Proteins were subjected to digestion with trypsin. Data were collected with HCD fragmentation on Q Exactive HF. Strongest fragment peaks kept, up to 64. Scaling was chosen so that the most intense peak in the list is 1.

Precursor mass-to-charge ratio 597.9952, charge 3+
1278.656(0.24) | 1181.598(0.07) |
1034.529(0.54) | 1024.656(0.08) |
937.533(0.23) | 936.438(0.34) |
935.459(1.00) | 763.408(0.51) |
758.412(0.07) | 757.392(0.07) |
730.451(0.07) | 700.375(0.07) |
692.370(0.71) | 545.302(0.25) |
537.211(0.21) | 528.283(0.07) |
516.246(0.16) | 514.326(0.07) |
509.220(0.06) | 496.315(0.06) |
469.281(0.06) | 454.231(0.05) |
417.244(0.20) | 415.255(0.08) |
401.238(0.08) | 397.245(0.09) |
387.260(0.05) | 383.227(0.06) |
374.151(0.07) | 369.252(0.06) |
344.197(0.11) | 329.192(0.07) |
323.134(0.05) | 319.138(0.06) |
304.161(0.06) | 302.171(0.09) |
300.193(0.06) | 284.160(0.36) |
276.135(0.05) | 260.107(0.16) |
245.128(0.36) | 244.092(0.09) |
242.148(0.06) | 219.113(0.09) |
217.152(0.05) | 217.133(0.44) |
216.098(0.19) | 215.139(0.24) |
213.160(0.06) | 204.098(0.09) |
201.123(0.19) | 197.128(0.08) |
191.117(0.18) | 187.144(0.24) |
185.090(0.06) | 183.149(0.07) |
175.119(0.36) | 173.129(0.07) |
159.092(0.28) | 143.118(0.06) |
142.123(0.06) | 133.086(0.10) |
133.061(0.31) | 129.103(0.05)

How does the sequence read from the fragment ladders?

Precursor m/z 597.9952, charge 3+, neutral mass 1790.964 Da.

In the y series, reading runs from the C-terminus and begins at water plus a proton (19.018):
y1 175.119: +156.101 = R
y2 304.161: +129.042 = E
y3 417.244: +113.083 = L/I
y4 545.302: +128.058 = Q
y5 692.370: +147.068 = F
y6 763.408: +71.038 = A
y7 935.459: +172.051 = D(+57.02)
y8 1034.529: +99.070 = V
y9 1181.598: +147.069 = F
y10 1278.656: +97.058 = P
Step from the last y ion to MH+: 513.32 = an unread stretch

b series (read from the N-terminus; start 1.007, a proton):
b2 215.139: +214.132 = a gap that fits L/I + T (order open)
b3 302.171: +87.032 = S
b4 415.255: +113.084 = L/I
b5 514.326: +99.071 = V

From these steps alone: [214.132 Da]SLVPFVD[Carbamidomethyl]AFQLER. L is written for L/I.

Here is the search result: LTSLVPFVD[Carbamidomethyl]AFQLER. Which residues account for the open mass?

LT accounts for the 214.132 gap (calc. 214.132).
Its calculated mass is 1790.957 Da, and the precursor gives 1790.964.

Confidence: 0.90
Labelled peaks: 935.459 (y7); 692.370 (y5); 1034.529 (y8); 763.408 (y6); 217.133 (internal PF-CO); 175.119 (y1); 245.128 (internal PF); 284.160 (b3-H2O); 545.302 (y4); 215.139 (b2); 187.144 (a2); 1278.656 (y10); 417.244 (y3); 201.123 (internal SL); 216.098 (internal D[Carbamidomethyl]A-CO); 191.117 (internal AF-CO); 516.246 (internal PFVD[Carbamidomethyl]); 344.197 (internal VPF); 219.113 (internal AF); 302.171 (b3); 244.092 (internal D[Carbamidomethyl]A); 397.245 (b4-H2O); 401.238 (internal TSLV); 197.128 (b2-H2O); 415.255 (b4); 1181.598 (y9); 528.283 (y4-NH3); 514.326 (b5); 173.129 (internal SL-CO); 242.148 (internal QL); 300.193 (internal SLV); 496.315 (b5-H2O); 213.160 (internal LV); 304.161 (y2); 387.260 (a4); 276.135 (internal FQ)